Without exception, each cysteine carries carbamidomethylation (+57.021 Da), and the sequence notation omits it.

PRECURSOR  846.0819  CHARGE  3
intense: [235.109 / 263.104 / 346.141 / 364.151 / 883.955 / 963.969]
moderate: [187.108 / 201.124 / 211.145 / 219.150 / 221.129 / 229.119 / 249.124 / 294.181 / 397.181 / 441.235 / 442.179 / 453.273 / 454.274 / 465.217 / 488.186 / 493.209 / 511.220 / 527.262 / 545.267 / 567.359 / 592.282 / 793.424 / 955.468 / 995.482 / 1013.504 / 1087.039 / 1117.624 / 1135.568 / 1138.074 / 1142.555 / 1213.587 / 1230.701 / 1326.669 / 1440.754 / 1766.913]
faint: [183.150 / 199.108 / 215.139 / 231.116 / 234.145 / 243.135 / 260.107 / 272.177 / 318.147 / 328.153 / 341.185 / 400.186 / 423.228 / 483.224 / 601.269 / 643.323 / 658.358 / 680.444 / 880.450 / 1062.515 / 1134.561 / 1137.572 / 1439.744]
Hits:
1) DFTFVCPTEIIAFSDRVDEFK (near certain)
Calculated mass: 2535.1992 Da
Bonds covered: 13 of 20
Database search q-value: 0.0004
From protein: thioredoxin-dependent peroxiredoxin (NEMVEDRAFT_v1g198315, A7RK73)
Protein positions: 45-65
Species: Nematostella vectensis
Specificity: one end was not made by the enzyme
Peaks accounted for: internal-PT 199.108 | internal-EI-CO 215.139 | internal-FT-CO 221.129 | internal-FT-H2O 231.116 | a2+ 235.109 | internal-EI 243.135 | internal-FT 249.124 | internal-VC 260.107 | b2+ 263.104 | y2+ 294.181 | internal-PTE 328.153 | b3-H2O+ 346.141 | b3+ 364.151 | y3+ 423.228 | internal-PTEI 441.235 | a4+ 483.224 | internal-CPTE 488.186 | b4-H2O+ 493.209 | b4+ 511.220 | b5-H2O+ 592.282 | y6+ 793.424 | y15++ 883.955 | y16++ 963.969 | y8+ 995.482 | y17++ 1013.504 | y18++ 1087.039 | y19++ 1137.572 | y19++ 13C 1138.074 | y9+ 1142.555 | y10+ 1213.587 | y11+ 1326.669 | y12+ 1439.744 | y15+ 1766.913

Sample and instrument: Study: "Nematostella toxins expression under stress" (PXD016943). Biological source: Nematostella vectensis. Sample details: material: whole polyps (3 females pooled); strain: North Carolina population; treatment: control (20 °C, normal conditions). Protein cleavage by trypsin. Acquisition: HCD on Q Exactive.